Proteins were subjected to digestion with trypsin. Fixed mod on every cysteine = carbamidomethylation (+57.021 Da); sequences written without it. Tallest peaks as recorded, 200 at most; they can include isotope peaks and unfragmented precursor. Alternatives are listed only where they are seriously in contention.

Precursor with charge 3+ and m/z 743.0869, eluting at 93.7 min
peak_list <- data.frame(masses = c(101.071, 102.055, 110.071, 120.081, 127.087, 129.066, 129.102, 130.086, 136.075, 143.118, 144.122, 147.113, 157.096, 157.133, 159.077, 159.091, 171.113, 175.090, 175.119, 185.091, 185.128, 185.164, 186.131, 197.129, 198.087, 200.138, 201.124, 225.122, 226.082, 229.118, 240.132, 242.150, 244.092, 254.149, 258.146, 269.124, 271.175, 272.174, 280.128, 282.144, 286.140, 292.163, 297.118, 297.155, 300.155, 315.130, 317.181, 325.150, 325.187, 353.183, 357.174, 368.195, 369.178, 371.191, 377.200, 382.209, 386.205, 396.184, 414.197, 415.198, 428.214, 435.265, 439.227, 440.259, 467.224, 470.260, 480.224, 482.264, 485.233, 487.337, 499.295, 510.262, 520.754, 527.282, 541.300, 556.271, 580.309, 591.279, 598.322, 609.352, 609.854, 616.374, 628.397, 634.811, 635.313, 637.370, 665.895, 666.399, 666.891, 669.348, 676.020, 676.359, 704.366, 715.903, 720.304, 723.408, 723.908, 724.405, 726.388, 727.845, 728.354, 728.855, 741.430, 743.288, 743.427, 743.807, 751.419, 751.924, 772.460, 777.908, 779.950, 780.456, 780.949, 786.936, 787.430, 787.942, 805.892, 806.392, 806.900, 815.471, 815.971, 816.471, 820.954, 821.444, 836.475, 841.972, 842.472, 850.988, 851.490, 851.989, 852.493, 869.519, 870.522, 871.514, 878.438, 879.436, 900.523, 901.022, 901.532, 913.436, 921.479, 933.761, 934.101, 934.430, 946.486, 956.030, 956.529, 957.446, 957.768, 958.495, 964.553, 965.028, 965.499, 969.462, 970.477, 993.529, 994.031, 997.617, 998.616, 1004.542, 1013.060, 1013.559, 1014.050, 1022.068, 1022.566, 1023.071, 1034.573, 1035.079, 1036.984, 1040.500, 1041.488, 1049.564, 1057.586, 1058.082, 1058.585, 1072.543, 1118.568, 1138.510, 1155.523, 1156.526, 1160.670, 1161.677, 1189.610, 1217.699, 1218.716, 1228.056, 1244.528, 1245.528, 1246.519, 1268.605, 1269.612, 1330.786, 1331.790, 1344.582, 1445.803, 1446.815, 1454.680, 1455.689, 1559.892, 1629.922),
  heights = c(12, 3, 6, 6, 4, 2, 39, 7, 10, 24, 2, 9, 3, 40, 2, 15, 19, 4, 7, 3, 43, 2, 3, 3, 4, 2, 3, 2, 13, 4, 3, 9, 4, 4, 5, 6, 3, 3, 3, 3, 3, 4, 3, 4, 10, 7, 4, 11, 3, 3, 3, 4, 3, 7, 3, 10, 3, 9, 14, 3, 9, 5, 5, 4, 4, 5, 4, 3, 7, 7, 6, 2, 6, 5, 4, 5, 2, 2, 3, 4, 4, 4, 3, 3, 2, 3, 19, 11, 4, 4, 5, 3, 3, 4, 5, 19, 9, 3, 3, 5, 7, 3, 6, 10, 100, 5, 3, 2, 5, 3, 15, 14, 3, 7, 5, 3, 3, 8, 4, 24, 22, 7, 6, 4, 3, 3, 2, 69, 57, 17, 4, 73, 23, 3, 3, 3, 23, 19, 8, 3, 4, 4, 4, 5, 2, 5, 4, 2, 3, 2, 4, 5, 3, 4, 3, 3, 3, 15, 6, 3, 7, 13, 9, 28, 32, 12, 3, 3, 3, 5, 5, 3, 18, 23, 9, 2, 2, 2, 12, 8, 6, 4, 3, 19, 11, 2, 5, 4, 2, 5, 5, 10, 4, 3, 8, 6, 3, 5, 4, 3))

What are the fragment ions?
| m/z | ion |
|---|---|
| 869.519 | y(8) |
| 850.988 | y(16)^2+ |
| 851.490 | y(16)^2+ 13C |
| 185.128 | b(2) |
| 157.133 | a(2) |
| 129.102 | y(1)-18 |
| 1022.566 | y(19)^2+ 13C |
| 1022.068 | y(19)^2+ |
| 815.471 | y(15)^2+ |
| 143.118 | VA-28 internal |
| 870.522 | y(8) 13C |
| 900.523 | y(17)^2+ |
| 1058.082 | y(20)^2+ 13C |
| 815.971 | y(15)^2+ 13C |
| 1217.699 | y(11) |
| 723.408 | y(13)^2+ |
| 901.022 | y(17)^2+ 13C |
| 665.895 | y(12)^2+ |
| 171.113 | VA internal |
| 1057.586 | y(20)^2+ |
| 851.989 | y(16)^2+ 13C2 |
| 997.617 | y(9) |
| 779.950 | y(14)^2+ |
| 414.197 | AS(+27.99)QV internal |
| 780.456 | y(14)^2+ 13C |
| 226.082 | S(+27.99)Q-18 internal |
| 1013.559 | y(19)-17^2+ |
| 1023.071 | y(19)^2+ 13C2 |
| 101.071 | imm(Q) |
| 666.399 | y(12)^2+ 13C |
| 1330.786 | y(12) |
| 300.155 | b(3) |
| 136.075 | imm(Y) |
| 723.908 | y(13)^2+ 13C |
| 242.150 | VAA internal |
| 147.113 | y(1) |
| 1058.585 | y(20)^2+ 13C2 |
| 428.214 | b(4) |
| 1445.803 | y(13) |
| 130.086 | y(1)-17 |
| 315.130 | AS(+27.99)Q internal |
| 487.337 | y(4) |
| 816.471 | y(15)^2+ 13C2 |
| 371.191 | AALD internal |
| 1013.060 | y(19)-18^2+ |
| 998.616 | y(9) 13C |
| 1160.670 | y(10) |
| 1446.815 | y(13) 13C |
| 435.265 | y(8)^2+ |
| 772.460 | y(7) |
| 956.030 | y(18)-17^2+ |
| 527.282 | b(5) |
| 292.163 | YK internal |
| 852.493 | y(16)^2+ 13C3 |
| 616.374 | y(5) |
| 229.118 | LD internal |
| 1331.790 | y(12) 13C |
| 1161.677 | y(10) 13C |
| 964.553 | y(18)^2+ |
| 669.348 | b(7) |
| 609.352 | y(11)^2+ |
| 254.149 | PGV internal |
| 956.529 | y(18)-17^2+ 13C |
| 609.854 | y(11)^2+ 13C |
| 244.092 | S(+27.99)Q internal |
| 297.118 | AS(+27.99)Q-18 internal |
| 357.174 | GVEA internal |
| 286.140 | DLG internal |
| 157.096 | GV internal |
| 415.198 | AS(+27.99)QV internal 13C |
| 598.322 | b(6) |
| 282.144 | b(3)-18 |
| 724.405 | y(13)^2+ 13C2 |
| 186.131 | b(2) 13C |
| 1629.922 | y(15) |
| 993.529 | b(10)-17 |
| 1049.564 | b(11)-18 |
| 201.124 | LD-28 internal |
| 841.972 | y(16)-18^2+ |
| 102.055 | imm(E) |
| 200.138 | y(3)-17^2+ |
| 842.472 | y(16)-18^2+ 13C |
| 580.309 | b(6)-18 |
| 144.122 | VA-28 internal 13C |
| 510.262 | b(5)-17 |

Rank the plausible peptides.
IAS(+27.99)QVAALDLGYKPGVEAIRK (confidence 0.90)

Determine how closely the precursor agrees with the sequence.
The deviation from the calculated m/z of 743.0863 is +0.7 ppm.

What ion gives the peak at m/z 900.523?
m/z 900.523 is assigned as y(17)^2+, that is, the last 17 residues (VAALDLGYKPGVEAIRK), charge 2+.

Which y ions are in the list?
y1, y4, y5, y7, y8, y9, y10, y11, y12, y13, y14, y15, y16, y17, y18, y19 and y20.

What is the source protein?
NADH-ubiquinone oxidoreductase 75 kDa subunit, mitochondrial (Ndufs1, Q91VD9), residues 519 to 539.